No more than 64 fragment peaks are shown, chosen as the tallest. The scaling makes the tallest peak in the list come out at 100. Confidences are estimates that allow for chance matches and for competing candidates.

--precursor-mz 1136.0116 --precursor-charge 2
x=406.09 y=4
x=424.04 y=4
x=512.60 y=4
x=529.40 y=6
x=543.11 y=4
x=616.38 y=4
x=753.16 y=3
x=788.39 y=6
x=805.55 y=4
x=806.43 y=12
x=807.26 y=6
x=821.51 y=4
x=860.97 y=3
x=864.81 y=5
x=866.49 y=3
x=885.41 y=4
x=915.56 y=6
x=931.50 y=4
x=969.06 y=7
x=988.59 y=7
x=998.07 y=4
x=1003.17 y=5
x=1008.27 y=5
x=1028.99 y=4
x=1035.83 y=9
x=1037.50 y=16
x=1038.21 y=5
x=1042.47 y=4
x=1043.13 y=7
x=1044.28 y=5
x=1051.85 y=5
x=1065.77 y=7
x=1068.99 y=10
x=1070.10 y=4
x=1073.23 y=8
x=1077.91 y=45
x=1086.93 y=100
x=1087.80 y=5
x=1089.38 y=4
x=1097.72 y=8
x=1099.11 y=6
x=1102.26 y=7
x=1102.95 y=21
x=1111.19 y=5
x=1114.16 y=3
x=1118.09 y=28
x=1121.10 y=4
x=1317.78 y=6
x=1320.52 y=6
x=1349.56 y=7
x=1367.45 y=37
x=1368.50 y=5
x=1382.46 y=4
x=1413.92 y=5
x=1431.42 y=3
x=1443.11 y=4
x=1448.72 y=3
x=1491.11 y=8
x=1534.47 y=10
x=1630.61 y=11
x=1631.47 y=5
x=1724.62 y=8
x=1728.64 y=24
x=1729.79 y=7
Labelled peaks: 616.38 y6, 1367.45 y13, 1534.47 y14, 1728.64 y16, 864.81 y16 2+, 1008.27 y19 2+, 543.11 b6, 1042.47 y10-H2O, 1349.56 y13-H2O, 1630.61 y16-H3PO4, 424.04 b5-H2O, 806.43 b9-H3PO4, 1724.62 b17-H2O, 1086.93 prec-H3PO4 2+, 807.26 b9-H3PO4 iso1, 1368.50 y13 iso1, 1729.79 y16 iso1
ID: APSGETPPS(+79.97)PPLEEEGSPGLSR (60%) or APSGETPPSPPLEEEGS(+79.97)PGLSR (25%)

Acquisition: The specimen is from Mus musculus. Sample details: run type: fraction series; material: testis; extract: phosphopeptides, SCX-IMAC enrichment; fraction: 4. Enzyme used for proteolysis: trypsin. Fragmentation was carried out by CID, with LTQ Orbitrap as the instrument. MS2 resolution: low (0.5 m/z tolerance).